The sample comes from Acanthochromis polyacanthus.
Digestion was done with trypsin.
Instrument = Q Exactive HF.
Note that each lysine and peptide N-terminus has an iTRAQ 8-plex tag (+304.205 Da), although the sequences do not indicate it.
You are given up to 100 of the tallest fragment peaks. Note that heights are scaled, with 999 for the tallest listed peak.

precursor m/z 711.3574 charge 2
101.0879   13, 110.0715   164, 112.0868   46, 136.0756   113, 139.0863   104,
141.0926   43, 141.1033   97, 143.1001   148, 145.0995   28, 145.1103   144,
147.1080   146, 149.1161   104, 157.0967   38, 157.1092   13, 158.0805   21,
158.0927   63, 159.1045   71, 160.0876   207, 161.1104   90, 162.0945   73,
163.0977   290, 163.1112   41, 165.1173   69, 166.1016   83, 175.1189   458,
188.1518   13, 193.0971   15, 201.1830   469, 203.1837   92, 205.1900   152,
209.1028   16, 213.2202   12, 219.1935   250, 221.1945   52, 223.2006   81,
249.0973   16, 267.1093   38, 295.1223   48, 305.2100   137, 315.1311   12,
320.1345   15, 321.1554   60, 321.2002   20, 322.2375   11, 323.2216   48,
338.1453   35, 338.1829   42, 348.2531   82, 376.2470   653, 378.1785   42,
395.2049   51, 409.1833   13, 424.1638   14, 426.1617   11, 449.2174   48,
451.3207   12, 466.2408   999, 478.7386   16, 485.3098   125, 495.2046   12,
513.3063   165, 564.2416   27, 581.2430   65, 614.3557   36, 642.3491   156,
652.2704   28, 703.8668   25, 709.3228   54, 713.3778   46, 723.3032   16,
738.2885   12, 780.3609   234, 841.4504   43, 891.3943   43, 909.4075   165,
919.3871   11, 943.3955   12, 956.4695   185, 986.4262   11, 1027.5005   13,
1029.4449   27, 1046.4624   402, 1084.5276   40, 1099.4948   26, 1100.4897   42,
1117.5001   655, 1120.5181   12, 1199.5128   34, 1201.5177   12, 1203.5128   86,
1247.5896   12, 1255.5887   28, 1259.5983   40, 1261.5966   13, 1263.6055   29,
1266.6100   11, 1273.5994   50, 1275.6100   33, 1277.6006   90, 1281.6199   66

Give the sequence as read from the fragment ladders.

The precursor ion (m/z 711.3574, charge 2+) has a neutral mass of 1420.700 Da.

Starting from water plus a proton (19.018), the y series reads from the C-terminus:
y1 175.1189: +156.1011 = R
y2 338.1829: +163.0640 = Y
y3 395.2049: +57.0220 = G
y4 466.2408: +71.0359 = A
y6 709.3228: +243.0820 = a gap (could be D + Q, or E + N, or G + W, in either order)
y7 780.3609: +71.0381 = A
y8 909.4075: +129.0466 = E
y9 1046.4624: +137.0549 = H
Whole peptide (MH+) minus the last y ion: 375.25 = A with the terminal +304.21

Reading from the N-terminal end, the b series starts at a proton (1.007):
b1 376.2470: +375.2397 = A with the terminal +304.21
b2 513.3063: +137.0593 = H
b3 642.3491: +129.0428 = E
b4 713.3778: +71.0287 = A
b5 841.4504: +128.0726 = Q
b6 956.4695: +115.0191 = D
b7 1027.5005: +71.0310 = A
b8 1084.5276: +57.0271 = G
b9 1247.5896: +163.0620 = Y
Gap between the last b ion and the whole peptide (MH+, less water): 156.11 = R

It matches AHEAQDAGYR, which is 1420.700 Da by calculation.

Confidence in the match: 0.99
Labelled peaks:
y1 +R	175.1189
y2 +Y	338.1829
y3 +G	395.2049
y4 +A	466.2408
y6 +QD	709.3228
y7 +A	780.3609
y8 +E	909.4075
y9 +H	1046.4624
b1 +A	376.2470
b2 +H	513.3063
b3 +E	642.3491
b4 +A	713.3778
b5 +Q	841.4504
b6 +D	956.4695
b6++	478.7386
b7 +A	1027.5005
b8 +G	1084.5276
b9 +Y	1247.5896
y1-H2O	157.1092
y1-NH3	158.0927
y2-NH3	321.1554
y3-NH3	378.1785
y4-NH3	449.2174
y5-NH3	564.2416
y8-H2O	891.3943
y9-NH3	1029.4449
a1	348.2531
a2	485.3098
a3	614.3557
HE-H2O internal	249.0973
HE internal	267.1093
AQD internal	315.1311
HEA-H2O internal	320.1345
HEA internal	338.1453
imm. H	110.0715
imm. R-NH3	112.0868
imm. Y	136.0756
intact tag	305.2100